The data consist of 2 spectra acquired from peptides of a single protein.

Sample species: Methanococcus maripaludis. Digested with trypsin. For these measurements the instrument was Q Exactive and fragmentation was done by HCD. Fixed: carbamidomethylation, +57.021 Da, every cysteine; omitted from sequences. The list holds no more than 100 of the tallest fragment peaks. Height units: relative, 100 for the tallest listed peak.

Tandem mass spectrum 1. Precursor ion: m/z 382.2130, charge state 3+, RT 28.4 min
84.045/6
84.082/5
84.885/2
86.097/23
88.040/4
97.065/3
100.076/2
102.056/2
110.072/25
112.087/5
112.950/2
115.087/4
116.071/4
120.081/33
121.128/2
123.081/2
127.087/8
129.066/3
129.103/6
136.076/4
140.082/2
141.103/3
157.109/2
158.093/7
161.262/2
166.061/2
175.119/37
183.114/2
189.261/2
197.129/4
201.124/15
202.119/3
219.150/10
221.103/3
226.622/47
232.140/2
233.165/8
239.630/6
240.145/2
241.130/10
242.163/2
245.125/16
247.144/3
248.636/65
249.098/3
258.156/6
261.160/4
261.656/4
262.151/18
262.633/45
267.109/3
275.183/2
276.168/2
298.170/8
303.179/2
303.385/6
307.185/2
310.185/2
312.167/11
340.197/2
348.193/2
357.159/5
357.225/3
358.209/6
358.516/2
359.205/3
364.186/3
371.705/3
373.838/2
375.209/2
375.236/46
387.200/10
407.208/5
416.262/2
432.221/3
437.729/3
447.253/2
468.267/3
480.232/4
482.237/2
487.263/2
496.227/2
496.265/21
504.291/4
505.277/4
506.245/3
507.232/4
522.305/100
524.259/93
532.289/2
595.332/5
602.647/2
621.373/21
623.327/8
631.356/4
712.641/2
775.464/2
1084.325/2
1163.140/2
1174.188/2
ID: TREHVFLSR
Conf.: 99%
Matched peaks:
- y4, 522.305
- b4, 524.259
- y3, 375.236
- b4^2, 262.633
- y1, 175.119
- immonium F, 120.081
- immonium H, 110.072
- immonium L/I, 86.097
- a4, 496.265
- y5, 621.373
- y2, 262.151
- y2-NH3, 245.125
- internal-LS, 201.124
- b5^2, 312.167
- b2-NH3, 241.130
- internal-VF-CO, 219.150
- b3, 387.200
- b5, 623.327
- internal-FL-CO, 233.165
- y1-NH3, 158.093
- immonium E-H2O, 84.045
- y3-NH3, 358.209
- b2, 258.156
- a5, 595.332
- immonium R-NH3, 112.087
- internal-FL, 261.160
- b4-NH3, 507.232
- y4-NH3, 505.277
- y4-H2O, 504.291
- y4^2, 261.656
- y3-H2O, 357.225
- internal-EH, 267.109
- internal-EH-H2O, 249.098
- internal-VF, 247.144
- a3, 359.205
- b4-H2O, 506.245
- y1-H2O, 157.109
- immonium E, 102.056
- b2-H2O, 240.145
- internal-LS-H2O, 183.114
- internal-FLS, 348.193

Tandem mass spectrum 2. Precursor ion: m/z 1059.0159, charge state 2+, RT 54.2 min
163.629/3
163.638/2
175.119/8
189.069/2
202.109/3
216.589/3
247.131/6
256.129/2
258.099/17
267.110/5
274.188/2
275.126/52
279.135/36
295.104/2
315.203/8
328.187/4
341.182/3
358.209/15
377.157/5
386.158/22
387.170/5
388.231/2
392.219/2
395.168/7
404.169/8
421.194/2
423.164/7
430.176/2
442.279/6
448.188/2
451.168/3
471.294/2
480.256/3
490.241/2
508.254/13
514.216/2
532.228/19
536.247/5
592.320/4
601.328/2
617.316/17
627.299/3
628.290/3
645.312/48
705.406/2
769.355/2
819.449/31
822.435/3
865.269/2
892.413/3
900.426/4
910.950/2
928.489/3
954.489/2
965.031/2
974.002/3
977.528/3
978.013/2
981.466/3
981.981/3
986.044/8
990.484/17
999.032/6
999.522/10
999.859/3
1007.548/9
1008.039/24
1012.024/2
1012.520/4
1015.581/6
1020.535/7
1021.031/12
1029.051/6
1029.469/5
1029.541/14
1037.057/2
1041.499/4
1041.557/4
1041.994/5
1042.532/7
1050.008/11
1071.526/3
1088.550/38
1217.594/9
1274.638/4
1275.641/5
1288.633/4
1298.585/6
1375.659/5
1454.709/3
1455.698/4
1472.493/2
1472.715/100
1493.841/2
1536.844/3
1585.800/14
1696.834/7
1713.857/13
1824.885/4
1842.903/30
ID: HHEQLPSAEPGDNIGFNVR
Conf.: 99%
Matched peaks:
- y14, 1472.715
- b2, 275.126
- b5, 645.312
- y10, 1088.550
- y7, 819.449
- y17, 1842.903
- b3-H2O, 386.158
- b4, 532.228
- a5, 617.316
- y18^2, 990.484
- y15, 1585.800
- y16, 1713.857
- internal-HEQL, 508.254
- prec-H2O^2, 1050.008
- y11, 1217.594
- b3, 404.169
- y1, 175.119
- y16-NH3, 1696.834
- internal-HEQ, 395.168
- b12, 1298.585
- a2, 247.131
- internal-HE, 267.110
- internal-HEQ-H2O, 377.157
- b9, 1029.469
- y13, 1375.659
- b8, 900.426
- y5, 592.320
- y17-H2O, 1824.885
- y12, 1288.633
- y14-NH3, 1455.698
- b5-H2O, 627.299
- y10-NH3, 1071.526
- b5-NH3, 628.290
- y14-H2O, 1454.709
- b4-H2O, 514.216
- y6, 705.406
- internal-PSA, 256.129
- y2, 274.188
- y3, 388.231

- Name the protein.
  Elongation factor 1-alpha (tuf, Q6LXI1).

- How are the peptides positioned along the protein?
  TREHVFLSR (129-137), HHEQLPSAEPGDNIGFNVR (278-296).

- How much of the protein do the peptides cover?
  The peptides cover 28 of the 428 residues, i.e. 7%.